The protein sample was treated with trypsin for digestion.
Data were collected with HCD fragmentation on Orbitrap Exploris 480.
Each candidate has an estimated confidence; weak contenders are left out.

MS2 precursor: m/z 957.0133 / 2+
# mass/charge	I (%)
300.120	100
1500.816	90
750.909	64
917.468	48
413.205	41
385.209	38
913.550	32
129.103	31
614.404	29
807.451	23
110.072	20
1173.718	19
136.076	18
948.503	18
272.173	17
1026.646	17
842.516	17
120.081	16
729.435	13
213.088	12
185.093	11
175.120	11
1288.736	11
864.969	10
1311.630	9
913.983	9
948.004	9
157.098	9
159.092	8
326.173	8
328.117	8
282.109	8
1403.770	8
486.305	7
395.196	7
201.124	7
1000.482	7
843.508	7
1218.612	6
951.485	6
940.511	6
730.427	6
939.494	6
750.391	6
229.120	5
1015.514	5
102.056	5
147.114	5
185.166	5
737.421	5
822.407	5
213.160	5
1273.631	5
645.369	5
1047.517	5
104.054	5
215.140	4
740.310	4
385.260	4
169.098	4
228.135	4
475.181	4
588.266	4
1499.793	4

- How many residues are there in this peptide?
  Peptide length = 17 residues.

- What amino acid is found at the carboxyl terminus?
  Arginine, written R.

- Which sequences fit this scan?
  * SPDLPDDFLALDKTLPR | 99%

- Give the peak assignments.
  120.08 F immonium
157.10 a2
175.12 y1
185.09 b2
201.12 internal DL-CO
213.09 internal PD
215.14 internal TL
229.12 internal DL
272.17 y2
282.11 b3-H2O
300.12 b3
326.17 internal PDL
328.12 internal PDD
385.21 a4
385.26 y3
395.20 b4-H2O
413.21 b4
486.31 y4
614.40 y5
729.44 y6
740.31 b7
750.91 y13++
807.45 y14++
842.52 y7
864.97 y15++
913.55 y8
948.00 precursor-H2O++
948.50 precursor-NH3++
1000.48 b9
1026.65 y9
1173.72 y10
1288.74 y11
1403.77 y12
1500.82 y13

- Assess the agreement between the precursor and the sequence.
  The calculated m/z is 957.0044, so the error is +9.3 ppm.

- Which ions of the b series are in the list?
  b2, b3, b4, b7 and b9.

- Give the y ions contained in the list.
  y1, y2, y3, y4, y5, y6, y7, y8, y9, y10, y11, y12, y13, y14 and y15.